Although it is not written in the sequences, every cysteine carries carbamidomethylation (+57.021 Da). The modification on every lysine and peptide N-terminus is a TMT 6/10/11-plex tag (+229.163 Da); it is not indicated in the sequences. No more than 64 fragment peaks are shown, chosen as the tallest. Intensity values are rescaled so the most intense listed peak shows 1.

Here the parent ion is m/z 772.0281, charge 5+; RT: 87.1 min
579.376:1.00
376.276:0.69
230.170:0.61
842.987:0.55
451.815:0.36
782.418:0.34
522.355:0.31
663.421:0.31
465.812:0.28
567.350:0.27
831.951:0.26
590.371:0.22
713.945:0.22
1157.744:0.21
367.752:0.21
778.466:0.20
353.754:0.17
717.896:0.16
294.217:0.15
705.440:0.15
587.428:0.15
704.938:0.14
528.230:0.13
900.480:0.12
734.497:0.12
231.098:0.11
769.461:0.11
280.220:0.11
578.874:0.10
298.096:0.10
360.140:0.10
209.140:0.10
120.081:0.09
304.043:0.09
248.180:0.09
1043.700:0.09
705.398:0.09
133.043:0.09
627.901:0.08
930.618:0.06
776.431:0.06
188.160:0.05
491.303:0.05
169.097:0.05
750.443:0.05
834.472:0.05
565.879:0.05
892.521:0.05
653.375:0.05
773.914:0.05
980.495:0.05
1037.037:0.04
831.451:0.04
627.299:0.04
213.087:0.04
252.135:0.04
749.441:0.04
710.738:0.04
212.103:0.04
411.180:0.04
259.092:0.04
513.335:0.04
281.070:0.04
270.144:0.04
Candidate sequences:
* KFPVLNPATEEVICHVEEGDKADVDK - 99%
Mods: only the fixed ones; Chemical formula: C160[13C]16H283N37[15N]4O52S; Calculated mass: 3855.0900 Da; Mass error: +3.7 ppm; Cleavages seen: 23 of 25; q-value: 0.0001; Measured neutral mass: 3855.104 Da
Peak identities:
120.081  immonium F
133.043  immonium C(cam)
169.097  int(PA)
212.103  int(NP)
213.087  int(TE-H2O)
230.170  cleaved tag
231.098  int(TE)
252.135  int(PAT-H2O)
259.092  int(EE)
270.144  int(PAT)
294.217  b1 2+
298.096  int(CH)
360.140  int(TEE)
367.752  b2 2+
376.276  y1
411.180  int(ICH)
465.812  b4 2+
491.303  y2
522.355  b5 2+
528.230  int(PATEE)
567.350  y6 2+
579.376  b6 2+
587.428  b1
590.371  y3
627.299  int(PATEEV)
627.901  b7 2+
653.375  y8 2+
663.421  b8 2+
704.938  b9-H2O 2+
705.398  y4
705.440  b9-H2O 2+ isotope
713.945  b9 2+
717.896  y9 2+
734.497  b2
769.461  b10-H2O 2+
776.431  y5
778.466  b10 2+
782.418  y10 2+
831.951  y11 2+
834.472  b11-NH3 2+
842.987  b11 2+
892.521  b12 2+
900.480  y12 2+
930.618  b4
980.495  y13 2+
1037.037  y14 2+
1043.700  b5
1157.744  b6

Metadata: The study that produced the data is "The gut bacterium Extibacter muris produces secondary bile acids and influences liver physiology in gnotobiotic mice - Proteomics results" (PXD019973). Species sampled: Mus musculus. Liver lysed in urea/CHAPS buffer, desalted, TMT-10-plex labelled; nano-UPLC (C18, 150 min gradient) on Q Exactive HF; search against mouse UniProt in ProteomeDiscoverer 2.2. The digest was prepared with trypsin. MS used: Q Exactive HF.